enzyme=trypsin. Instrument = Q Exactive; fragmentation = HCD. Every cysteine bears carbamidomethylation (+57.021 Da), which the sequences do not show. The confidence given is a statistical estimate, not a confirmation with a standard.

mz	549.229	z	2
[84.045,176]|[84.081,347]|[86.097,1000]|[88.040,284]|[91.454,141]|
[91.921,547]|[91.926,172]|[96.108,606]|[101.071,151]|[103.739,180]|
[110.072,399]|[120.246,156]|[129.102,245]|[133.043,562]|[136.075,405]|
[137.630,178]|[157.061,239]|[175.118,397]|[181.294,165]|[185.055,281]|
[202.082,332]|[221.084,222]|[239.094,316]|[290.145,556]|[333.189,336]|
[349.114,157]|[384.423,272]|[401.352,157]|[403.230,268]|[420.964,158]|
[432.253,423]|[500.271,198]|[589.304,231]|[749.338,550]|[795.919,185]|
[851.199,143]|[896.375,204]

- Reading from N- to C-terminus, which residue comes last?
  Aspartate [D].

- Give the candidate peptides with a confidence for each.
  SNM[+15.9949]CWLRD
Match confidence: 0.99
Alternatives: -

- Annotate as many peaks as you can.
  Imm-L/I = 86.097, Imm-D = 88.040, Imm-C(cam) = 133.043, b2-NH3 = 185.055, b2 = 202.082, y2 = 290.145, b3 = 349.114, y3 = 403.230, y4 = 589.304, y5 = 749.338, y6 = 896.375

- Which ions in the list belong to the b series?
  b2 and b3.

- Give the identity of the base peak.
  Peak m/z 86.097 -> Imm-L/I: the immonium ion of leucine or isoleucine.